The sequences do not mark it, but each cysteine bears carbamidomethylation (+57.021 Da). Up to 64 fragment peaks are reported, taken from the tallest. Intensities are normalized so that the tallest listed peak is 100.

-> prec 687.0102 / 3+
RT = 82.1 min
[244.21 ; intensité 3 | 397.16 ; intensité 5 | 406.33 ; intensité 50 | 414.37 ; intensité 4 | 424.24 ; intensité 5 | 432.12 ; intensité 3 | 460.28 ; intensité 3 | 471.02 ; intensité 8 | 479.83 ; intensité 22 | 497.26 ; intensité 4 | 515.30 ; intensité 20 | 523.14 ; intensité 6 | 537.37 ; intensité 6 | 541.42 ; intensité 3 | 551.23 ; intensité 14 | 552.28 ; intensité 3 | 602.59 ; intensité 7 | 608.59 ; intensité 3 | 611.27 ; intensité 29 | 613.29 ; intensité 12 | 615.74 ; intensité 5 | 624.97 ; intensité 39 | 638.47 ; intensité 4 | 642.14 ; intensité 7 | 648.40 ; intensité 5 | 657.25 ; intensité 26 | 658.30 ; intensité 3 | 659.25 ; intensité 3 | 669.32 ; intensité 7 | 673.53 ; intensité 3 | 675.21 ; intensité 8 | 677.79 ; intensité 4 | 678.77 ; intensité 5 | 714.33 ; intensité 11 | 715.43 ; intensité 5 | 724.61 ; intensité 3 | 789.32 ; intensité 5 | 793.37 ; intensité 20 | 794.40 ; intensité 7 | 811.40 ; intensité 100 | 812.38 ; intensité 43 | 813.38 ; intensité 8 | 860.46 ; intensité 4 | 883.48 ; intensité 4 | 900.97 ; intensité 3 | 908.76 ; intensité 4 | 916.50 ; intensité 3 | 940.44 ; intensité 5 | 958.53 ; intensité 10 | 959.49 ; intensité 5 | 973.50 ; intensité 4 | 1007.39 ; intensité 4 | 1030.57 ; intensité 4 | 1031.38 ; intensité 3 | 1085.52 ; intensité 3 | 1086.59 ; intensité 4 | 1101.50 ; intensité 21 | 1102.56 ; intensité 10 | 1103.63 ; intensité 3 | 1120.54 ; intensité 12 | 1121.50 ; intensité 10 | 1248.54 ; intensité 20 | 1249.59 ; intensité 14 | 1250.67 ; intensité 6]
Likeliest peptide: LKYYDEAFAFPTGNPTPK - firm
Theoretical neutral mass: 2058.0098 Da
Precursor error: -0.5 ppm
Share of listed intensity explained: 59%
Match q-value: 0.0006
Precursor neutral mass: 2058.009 Da
Fragment matches: 244.21 is y2, 406.33 is y8++, 424.24 is y4-H2O, 479.83 is y9++, 515.30 is y10++, 551.23 is b9++ or b4-NH3, 613.29 is y6, 624.97 is b10++, 673.53 is b11++, 714.33 is y7, 715.43 is y7 isotope, 793.37 is y8-H2O, 811.40 is y8, 883.48 is b7, 940.44 is y9-H2O, 958.53 is y9, 959.49 is y9 isotope, 973.50 is y17++, 1030.57 is b8, 1031.38 is b8 isotope, 1101.50 is b9, 1102.56 is b9 isotope, 1248.54 is b10, 1249.59 is b10 isotope

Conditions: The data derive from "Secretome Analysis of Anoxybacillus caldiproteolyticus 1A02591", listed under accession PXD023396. Source species: Thermaerobacillus caldiproteolyticus. The sample: strain: 1A02591; material: culture supernatant (secretome); medium: casein medium (0.3% casein, 0.2% yeast extract, artificial seawater, pH 7.5); time: 12 h growth at 55°C; extract: TCA/acetone precipitated proteins, trypsin digest; genome: JAEILW000000000. Peptides were produced with trypsin as the protease. Spectra were recorded on LTQ Orbitrap Elite using CID fragmentation. Low-resolution MS/MS; allow 0.5 m/z on fragment masses.